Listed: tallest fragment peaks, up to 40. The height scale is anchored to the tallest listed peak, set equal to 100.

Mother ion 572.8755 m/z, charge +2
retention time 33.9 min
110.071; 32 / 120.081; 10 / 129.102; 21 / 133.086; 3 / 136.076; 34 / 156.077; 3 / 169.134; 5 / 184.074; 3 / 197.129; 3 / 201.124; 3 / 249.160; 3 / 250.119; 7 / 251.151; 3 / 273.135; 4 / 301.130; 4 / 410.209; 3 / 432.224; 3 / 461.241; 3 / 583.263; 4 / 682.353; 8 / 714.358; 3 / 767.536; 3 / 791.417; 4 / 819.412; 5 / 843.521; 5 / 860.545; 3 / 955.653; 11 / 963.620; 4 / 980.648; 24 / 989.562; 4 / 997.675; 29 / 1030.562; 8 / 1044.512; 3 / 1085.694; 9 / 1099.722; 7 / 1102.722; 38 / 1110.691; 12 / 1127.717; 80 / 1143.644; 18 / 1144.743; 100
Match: KRVLRRLGF
Conf.: 60%
Precursor neutral mass: 1143.736 Da
Peak assignments:
immonium F	120.081
y7-NH3+	843.521
y7+	860.545
precursor+	1144.743

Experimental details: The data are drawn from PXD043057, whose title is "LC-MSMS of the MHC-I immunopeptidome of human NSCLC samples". The biological source of the sample is Homo sapiens. A protease was not used on the sample before the peptides were measured. Spectra from orbitrap.